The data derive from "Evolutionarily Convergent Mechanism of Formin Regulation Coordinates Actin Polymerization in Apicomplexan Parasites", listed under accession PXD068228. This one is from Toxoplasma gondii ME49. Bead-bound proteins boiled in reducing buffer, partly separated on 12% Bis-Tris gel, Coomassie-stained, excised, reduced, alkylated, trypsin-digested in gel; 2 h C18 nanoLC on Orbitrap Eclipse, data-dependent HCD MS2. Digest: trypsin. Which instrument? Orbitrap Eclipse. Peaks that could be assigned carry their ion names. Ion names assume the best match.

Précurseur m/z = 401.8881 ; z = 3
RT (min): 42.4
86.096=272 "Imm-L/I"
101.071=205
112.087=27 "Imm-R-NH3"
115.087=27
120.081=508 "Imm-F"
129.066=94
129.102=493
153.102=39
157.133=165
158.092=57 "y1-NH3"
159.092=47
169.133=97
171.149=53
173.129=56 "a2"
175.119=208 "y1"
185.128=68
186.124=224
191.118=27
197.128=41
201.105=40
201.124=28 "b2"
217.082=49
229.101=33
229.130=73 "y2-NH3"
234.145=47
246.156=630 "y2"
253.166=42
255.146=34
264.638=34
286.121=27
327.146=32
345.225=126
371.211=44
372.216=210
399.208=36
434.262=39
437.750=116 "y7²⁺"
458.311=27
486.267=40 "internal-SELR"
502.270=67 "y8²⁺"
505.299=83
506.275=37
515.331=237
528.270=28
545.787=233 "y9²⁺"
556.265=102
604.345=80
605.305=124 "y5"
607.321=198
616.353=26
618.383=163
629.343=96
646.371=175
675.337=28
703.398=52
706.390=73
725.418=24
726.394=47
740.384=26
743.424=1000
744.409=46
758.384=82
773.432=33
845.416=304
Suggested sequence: LSELRPFDAR
ID confidence: 99%
Next best: -
Calculated mass: 1202.6408 Da | Bond coverage: 6 of 9 | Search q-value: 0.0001 | Protein: Small ribosomal subunit protein mS29 (TGME49_310118, S8GCU6) | Organism: Toxoplasma gondii | Observed mass: 1202.642 Da | Residues whose order the peaks leave open: L4-R5, P6-D8
Likely interfering peptide: GAFGKPMGLVAR, 3+, precursor 401.89. Ions: b2 129.066, y3 345.225, y4 458.311, y5 515.331, y6 646.371, y7 743.424